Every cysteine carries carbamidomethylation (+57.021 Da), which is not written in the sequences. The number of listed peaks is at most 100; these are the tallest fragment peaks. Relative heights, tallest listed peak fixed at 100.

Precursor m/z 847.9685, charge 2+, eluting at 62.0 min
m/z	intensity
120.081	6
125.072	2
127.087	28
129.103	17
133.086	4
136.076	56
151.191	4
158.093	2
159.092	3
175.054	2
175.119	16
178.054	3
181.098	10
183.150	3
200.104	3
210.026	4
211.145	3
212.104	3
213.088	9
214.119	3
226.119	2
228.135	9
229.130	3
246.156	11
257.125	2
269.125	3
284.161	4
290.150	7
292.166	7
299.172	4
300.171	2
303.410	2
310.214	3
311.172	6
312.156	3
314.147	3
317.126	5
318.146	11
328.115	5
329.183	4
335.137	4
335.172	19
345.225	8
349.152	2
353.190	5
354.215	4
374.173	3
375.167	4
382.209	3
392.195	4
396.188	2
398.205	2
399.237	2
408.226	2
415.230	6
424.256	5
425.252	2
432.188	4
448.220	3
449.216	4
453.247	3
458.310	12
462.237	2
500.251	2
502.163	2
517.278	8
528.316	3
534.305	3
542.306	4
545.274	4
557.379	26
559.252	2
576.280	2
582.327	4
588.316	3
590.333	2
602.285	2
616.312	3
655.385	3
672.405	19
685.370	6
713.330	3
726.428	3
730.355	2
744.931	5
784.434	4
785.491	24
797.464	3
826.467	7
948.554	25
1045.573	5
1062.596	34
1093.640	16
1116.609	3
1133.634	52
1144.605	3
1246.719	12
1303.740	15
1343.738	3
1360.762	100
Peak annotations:
175.12 y1
246.16 y2
345.23 y3
458.31 y4
557.38 y5
672.41 y6
785.49 y7
948.55 y8
1062.60 y9
1133.63 y10
1246.72 y11
1303.74 y12
1360.76 y13
335.17 b2
392.20 b3
449.22 b4
158.09 y1-17
229.13 y2-17
655.39 y6-17
1045.57 y9-17
1116.61 y10-17
1343.74 y13-17
318.15 b2-17
375.17 b3-17
432.19 b4-17
545.27 b5-17
616.31 b6-17
730.36 b7-17
228.14 int. GGL
299.17 int. LAN
349.15 int. ANY
399.24 int. K[+43.0058]GGL
462.24 int. LANY
136.08 Imm-Y
Putative IDs:
1. YK[+43.0058]GGLANYLDVLVAR, probability 0.65
2. [+43.0058]-YKGGLANYLDVLVAR, probability 0.25
The site of the modification is ambiguous.
Protein: Outer membrane protein OprM (oprM, A0A0S4KS28)
Taxon: Candidatus Nitrospira
Neutral mass: 1693.922 Da

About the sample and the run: The sample material stems from Candidatus Nitrospira inopinata. Cleavage enzyme: trypsin. Tandem mass spectra were obtained on Q Exactive HF by means of HCD fragmentation.